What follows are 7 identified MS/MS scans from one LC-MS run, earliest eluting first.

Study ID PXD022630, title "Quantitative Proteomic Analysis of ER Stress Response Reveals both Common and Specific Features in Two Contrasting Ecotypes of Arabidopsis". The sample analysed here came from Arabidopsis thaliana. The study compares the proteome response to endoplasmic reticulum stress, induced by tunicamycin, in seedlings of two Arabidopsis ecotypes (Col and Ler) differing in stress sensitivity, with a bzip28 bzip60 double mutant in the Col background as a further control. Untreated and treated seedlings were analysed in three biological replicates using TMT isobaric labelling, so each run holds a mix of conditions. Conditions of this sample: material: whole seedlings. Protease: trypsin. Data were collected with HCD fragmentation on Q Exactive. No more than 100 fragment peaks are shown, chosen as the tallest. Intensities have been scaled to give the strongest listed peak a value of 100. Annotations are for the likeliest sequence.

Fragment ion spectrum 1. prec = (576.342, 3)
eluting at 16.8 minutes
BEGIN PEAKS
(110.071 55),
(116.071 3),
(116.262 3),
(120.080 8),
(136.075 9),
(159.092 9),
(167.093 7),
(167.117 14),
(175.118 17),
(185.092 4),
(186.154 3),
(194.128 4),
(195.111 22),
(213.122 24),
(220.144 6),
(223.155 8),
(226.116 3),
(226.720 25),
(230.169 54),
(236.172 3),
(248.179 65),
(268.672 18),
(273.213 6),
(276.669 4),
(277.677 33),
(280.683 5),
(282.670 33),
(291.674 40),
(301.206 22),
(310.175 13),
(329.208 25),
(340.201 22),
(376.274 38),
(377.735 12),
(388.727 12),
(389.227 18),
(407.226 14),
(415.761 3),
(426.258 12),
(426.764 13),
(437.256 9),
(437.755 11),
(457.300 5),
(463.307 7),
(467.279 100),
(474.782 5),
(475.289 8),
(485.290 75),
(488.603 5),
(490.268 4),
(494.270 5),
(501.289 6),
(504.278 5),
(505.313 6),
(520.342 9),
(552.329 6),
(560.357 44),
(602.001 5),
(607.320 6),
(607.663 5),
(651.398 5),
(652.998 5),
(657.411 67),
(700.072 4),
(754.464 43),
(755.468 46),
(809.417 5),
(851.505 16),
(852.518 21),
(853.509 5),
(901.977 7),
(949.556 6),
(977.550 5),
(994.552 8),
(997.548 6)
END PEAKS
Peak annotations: 467.279 is b3-H2O, 485.290 is b3, 657.411 is y4, 230.169 is whole tag, 755.468 is y5 M+1, 560.357 is y3, 754.464 is y5, 376.274 is y1, 329.208 is y4 2+, 301.206 is b1, 852.518 is y6 M+1, 851.505 is y6, 426.764 is y6 2+ M+1, 377.735 is y5 2+, 426.258 is y6 2+, 223.155 is y2-H2O 2+, 475.289 is y7 2+ M+1, 463.307 is y2, 273.213 is a1, 474.782 is y7 2+, 280.683 is y3 2+, 457.300 is a3, 853.509 is y6 M+2
Sequence: (+229.16)-APSPPPPPPPPSK(+229.16) picked at isotope +3
P(correct): 0.99
Could also be: none

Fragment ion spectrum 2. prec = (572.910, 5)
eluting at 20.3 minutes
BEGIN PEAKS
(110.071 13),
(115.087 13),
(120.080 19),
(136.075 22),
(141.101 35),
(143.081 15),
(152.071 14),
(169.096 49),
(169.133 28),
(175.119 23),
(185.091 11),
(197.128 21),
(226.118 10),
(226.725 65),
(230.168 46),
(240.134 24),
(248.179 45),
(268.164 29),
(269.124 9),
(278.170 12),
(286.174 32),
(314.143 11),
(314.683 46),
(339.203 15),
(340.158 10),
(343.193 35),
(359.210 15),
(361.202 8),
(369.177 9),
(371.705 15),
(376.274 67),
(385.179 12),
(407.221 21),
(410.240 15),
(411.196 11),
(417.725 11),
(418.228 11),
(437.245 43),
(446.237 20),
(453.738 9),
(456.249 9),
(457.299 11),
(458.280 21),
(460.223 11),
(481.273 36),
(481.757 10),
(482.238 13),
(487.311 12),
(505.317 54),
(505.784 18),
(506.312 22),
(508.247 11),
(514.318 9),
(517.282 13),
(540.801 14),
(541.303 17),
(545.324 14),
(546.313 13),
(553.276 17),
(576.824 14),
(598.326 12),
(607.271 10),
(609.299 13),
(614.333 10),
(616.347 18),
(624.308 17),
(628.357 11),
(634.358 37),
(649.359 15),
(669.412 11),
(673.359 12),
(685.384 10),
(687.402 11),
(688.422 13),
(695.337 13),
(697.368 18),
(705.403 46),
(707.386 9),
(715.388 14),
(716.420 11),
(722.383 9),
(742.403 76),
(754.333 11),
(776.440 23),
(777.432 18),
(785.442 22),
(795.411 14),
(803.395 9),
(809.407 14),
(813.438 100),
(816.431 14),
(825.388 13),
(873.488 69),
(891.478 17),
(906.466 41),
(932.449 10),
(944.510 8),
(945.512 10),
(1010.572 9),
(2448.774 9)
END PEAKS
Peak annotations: 813.438 is b9, 742.403 is b8, 873.488 is y6, 376.274 is y1, 505.317 is y2, 230.168 is whole tag, 705.403 is y4, 437.245 is y6 2+, 634.358 is y3, 481.273 is internal-PVAAAA, 268.164 is internal-APV, 240.134 is internal-AAP, 776.440 is y5, 506.312 is y2 M+1, 785.442 is a9, 616.347 is y3-H2O, 777.432 is y5 M+1, 339.203 is internal-APVA, 410.240 is internal-PVAAA, 487.311 is y2-H2O, 628.357 is b6, 411.196 is internal-PAAGGG, 457.299 is b3, 685.384 is b7, 226.118 is internal-GAP, 945.512 is y7 M+1, 369.177 is internal-PAAE, 514.318 is b4, 944.510 is y7
Sequence: (+229.16)-VGAGGGGGAPVAAAAPAAGGGAAAAPAAEEK(+229.16)
P(correct): 0.90
Could also be: none

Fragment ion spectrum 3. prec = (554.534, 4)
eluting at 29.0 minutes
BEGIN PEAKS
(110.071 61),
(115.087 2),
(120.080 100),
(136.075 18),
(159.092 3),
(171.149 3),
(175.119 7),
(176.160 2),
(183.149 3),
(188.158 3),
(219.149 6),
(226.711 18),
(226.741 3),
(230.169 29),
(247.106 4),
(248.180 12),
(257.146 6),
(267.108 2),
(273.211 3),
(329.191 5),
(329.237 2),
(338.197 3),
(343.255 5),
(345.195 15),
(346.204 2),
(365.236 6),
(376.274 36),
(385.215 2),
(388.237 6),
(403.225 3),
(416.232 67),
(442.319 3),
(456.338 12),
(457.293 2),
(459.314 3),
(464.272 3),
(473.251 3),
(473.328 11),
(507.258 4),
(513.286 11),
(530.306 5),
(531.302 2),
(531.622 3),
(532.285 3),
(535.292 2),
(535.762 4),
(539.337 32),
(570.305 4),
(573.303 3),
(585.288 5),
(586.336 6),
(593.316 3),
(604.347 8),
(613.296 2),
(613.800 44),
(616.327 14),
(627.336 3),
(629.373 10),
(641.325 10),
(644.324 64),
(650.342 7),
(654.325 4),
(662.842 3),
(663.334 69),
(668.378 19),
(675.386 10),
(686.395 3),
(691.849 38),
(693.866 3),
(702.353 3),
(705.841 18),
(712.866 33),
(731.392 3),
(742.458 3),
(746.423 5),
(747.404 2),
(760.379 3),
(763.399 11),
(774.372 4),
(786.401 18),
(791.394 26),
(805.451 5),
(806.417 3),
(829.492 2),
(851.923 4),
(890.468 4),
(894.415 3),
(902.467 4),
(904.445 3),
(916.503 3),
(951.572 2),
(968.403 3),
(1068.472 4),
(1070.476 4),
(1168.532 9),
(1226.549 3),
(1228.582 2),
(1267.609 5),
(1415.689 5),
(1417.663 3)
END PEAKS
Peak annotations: 120.080 is immonium F, 663.334 is y9 2+, 416.232 is b2, 644.324 is b4, 110.071 is immonium H, 613.800 is y8 2+, 376.274 is y1, 712.866 is y10 2+, 539.337 is y2, 230.169 is whole tag, 791.394 is b5, 668.378 is y3, 786.401 is y11 2+, 136.075 is immonium Y, 345.195 is b1, 616.327 is a4, 763.399 is a5, 513.286 is b3, 388.237 is a2, 585.288 is y7 2+, 890.468 is b6, 851.923 is y12 2+, 774.372 is b12 2+, 654.325 is y9-H2O 2+, 403.225 is y4 2+, 267.108 is internal-HE, 346.204 is b1 M+1
Sequence: (+229.16)-DAPMFVVGVNEHEYK(+229.16) + a sodium ion in place of a proton (+21.982 Da) (site open)
P(correct): 0.90
Could also be: none

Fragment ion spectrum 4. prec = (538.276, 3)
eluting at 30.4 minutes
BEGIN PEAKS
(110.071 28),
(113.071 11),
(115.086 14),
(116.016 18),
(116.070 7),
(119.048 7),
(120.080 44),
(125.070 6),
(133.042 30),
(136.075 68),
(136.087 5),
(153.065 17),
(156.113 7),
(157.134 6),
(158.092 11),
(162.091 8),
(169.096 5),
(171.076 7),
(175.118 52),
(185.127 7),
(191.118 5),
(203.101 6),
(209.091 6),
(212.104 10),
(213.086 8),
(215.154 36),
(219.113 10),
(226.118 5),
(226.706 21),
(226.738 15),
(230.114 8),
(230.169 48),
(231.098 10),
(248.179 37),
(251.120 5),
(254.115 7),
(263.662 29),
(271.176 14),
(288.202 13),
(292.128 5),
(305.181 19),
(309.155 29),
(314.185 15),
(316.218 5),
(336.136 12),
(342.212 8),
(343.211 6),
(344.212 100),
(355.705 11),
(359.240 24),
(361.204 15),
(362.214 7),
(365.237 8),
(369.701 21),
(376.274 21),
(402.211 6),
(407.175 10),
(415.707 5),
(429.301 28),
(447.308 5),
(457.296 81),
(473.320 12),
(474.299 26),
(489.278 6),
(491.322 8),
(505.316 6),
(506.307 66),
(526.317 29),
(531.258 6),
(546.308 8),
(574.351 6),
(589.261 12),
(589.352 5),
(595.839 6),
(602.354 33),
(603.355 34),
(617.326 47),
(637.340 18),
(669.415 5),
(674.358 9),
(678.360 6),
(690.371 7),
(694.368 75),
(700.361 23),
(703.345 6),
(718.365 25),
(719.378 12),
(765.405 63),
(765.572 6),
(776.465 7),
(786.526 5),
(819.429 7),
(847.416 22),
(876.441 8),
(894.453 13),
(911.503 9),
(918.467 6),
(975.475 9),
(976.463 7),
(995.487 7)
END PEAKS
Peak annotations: 344.212 is b1, 457.296 is b2, 694.368 is y6, 506.307 is y4, 765.405 is y7, 175.118 is y1, 230.169 is whole tag, 617.326 is b3, 120.080 is immonium F, 133.042 is immonium C(cam), 429.301 is a2, 359.240 is y3, 700.361 is b4-H2O, 847.416 is b5, 271.176 is y2-NH3, 894.453 is y8, 288.202 is y2, 336.136 is internal-GMF, 158.092 is y1-NH3, 219.113 is internal-FA, 407.175 is internal-AGMF, 231.098 is internal-TE, 975.475 is b7, 342.212 is y3-NH3, 213.086 is internal-TE-H2O, 876.441 is y8-H2O, 995.487 is y9, 976.463 is b7 M+1, 819.429 is a5, 185.127 is internal-AI, 157.134 is internal-AI-CO, 489.278 is y4-NH3, 203.101 is internal-TE-CO, 191.118 is internal-FA-CO, 316.218 is a1
Sequence: (+229.16)-NIC(+57.02)TEAGMFAIR picked at isotope +1
P(correct): 0.99
Could also be: none

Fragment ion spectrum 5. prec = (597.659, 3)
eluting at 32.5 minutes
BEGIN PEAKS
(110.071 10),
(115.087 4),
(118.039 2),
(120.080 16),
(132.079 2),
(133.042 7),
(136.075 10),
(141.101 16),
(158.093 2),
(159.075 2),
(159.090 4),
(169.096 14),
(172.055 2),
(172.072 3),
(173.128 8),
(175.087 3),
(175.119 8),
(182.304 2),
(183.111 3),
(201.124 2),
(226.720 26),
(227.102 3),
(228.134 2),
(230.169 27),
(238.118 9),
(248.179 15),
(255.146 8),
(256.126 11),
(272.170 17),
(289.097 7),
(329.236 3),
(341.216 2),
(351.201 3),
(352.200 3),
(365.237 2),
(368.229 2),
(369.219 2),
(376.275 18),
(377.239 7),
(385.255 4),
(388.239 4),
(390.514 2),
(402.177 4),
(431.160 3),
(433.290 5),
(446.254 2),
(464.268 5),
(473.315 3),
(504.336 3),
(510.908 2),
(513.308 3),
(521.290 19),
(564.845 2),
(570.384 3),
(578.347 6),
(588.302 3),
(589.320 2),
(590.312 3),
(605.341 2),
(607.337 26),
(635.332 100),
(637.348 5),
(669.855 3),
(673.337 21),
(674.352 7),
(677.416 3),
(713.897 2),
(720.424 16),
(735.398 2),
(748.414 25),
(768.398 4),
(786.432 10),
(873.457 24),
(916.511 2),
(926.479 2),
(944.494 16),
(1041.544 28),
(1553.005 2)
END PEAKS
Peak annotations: 635.332 is b4, 1041.544 is y9, 230.169 is whole tag, 607.337 is a4, 748.414 is b5, 873.457 is y7, 673.337 is y5, 521.290 is b3, 272.170 is y2, 720.424 is a5, 120.080 is immonium F, 944.494 is y8, 141.101 is internal-PA-CO, 169.096 is internal-PA, 256.126 is internal-PAS, 786.432 is y6, 238.118 is internal-PAS-H2O, 173.128 is internal-SI-CO, 255.146 is y2-NH3, 175.119 is y1, 289.097 is internal-C(+57.02)Q, 377.239 is b1, 133.042 is immonium C(cam), 674.352 is y5 M+1, 464.268 is b2, 402.177 is internal-IC(+57.02)Q, 385.255 is y3, 513.308 is y4, 183.111 is internal-SI-H2O, 172.072 is internal-GN, 159.075 is internal-AS, 916.511 is b7, 446.254 is b2-H2O, 368.229 is y3-NH3, 201.124 is internal-SI, 228.134 is internal-NI, 926.479 is y8-H2O, 158.093 is y1-NH3
Sequence: (+229.16)-FSGNIPASIC(+57.02)QLPR picked at isotope +2
P(correct): 0.99
Could also be: none

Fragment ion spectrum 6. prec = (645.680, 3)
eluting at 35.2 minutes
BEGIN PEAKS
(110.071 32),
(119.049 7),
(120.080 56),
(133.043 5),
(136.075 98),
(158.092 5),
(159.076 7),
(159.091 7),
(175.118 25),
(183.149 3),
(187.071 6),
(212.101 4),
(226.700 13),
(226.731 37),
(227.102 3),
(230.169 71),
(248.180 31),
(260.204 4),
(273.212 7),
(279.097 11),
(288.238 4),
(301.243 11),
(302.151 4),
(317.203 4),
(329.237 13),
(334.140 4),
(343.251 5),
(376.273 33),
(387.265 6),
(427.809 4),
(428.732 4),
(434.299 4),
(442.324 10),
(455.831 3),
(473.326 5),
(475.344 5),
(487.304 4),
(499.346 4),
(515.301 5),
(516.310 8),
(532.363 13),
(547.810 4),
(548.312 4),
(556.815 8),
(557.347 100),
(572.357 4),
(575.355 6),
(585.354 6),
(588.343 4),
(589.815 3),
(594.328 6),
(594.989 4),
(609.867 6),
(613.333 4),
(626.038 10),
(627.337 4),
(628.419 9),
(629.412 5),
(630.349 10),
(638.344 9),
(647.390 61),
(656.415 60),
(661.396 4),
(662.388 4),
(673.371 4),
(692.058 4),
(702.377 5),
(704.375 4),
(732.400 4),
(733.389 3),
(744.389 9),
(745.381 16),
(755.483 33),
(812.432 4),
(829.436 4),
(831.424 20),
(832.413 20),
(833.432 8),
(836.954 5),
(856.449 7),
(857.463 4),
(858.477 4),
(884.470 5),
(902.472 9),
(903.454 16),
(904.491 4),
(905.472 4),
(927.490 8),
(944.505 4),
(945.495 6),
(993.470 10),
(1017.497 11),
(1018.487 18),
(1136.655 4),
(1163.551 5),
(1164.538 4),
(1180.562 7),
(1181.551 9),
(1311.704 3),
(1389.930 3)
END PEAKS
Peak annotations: 557.347 is b3, 136.075 is immonium Y, 230.169 is whole tag, 656.415 is b4, 755.483 is b5, 175.118 is y1, 832.413 is y7, 903.454 is y8, 745.381 is y6, 329.237 is b1, 301.243 is a1, 1017.497 is y9, 630.349 is y5, 442.324 is b2, 1181.551 is y10 M+1, 628.419 is a4, 516.310 is y4, 1180.562 is y10, 387.265 is y3, 629.412 is a4 M+1, 158.092 is y1-NH3, 613.333 is y5-NH3
Sequence: (+229.16)-VLDVVYNASN(+0.98)NELVR
P(correct): 0.90
Could also be: (+229.16)-VLDVVYN(+0.98)ASNNELVR, probability 0.05
These differ only in where the modification sits.

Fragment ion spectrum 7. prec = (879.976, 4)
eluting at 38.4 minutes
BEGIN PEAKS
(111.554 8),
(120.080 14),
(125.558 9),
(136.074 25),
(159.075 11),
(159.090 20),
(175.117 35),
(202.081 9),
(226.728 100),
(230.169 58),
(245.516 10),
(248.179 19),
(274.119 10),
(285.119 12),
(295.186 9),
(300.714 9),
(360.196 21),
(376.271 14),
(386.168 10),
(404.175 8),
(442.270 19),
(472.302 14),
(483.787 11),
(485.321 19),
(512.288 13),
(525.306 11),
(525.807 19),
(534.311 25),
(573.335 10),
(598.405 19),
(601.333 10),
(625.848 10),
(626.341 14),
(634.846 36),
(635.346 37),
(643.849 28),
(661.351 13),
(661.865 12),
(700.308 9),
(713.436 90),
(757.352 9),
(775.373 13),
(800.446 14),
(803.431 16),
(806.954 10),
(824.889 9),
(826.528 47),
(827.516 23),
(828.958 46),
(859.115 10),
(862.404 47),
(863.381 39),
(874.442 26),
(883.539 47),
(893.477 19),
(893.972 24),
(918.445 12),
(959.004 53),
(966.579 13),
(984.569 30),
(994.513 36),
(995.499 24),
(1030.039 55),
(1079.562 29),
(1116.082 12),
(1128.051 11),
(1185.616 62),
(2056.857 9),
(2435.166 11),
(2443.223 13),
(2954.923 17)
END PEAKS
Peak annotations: 713.436 is b5, 1185.616 is y11, 230.169 is whole tag, 1030.039 is y18 2+, 959.004 is y16 2+, 883.539 is b7, 826.528 is b6, 828.958 is y14 2+, 994.513 is y17 2+, 175.117 is y1, 984.569 is b8, 1079.562 is y19 2+, 874.442 is y8, 893.972 is y15 2+ M+1, 360.196 is y3, 598.405 is b4, 893.477 is y15 2+, 485.321 is b3, 472.302 is internal-GGK(+229.16), 626.341 is internal-PTIVTN, 800.446 is y13 2+, 775.373 is y7, 966.579 is b8-H2O, 159.075 is internal-GT, 386.168 is internal-AEGQ, 274.119 is internal-AAM, 757.352 is y7-H2O, 202.081 is internal-NS, 404.175 is internal-TTNS
Sequence: (+229.16)-VVGIDLGTTNSAVAAMEGGK(+229.16)PTIVTNAEGQR picked at isotope +2
P(correct): 0.98
Could also be: none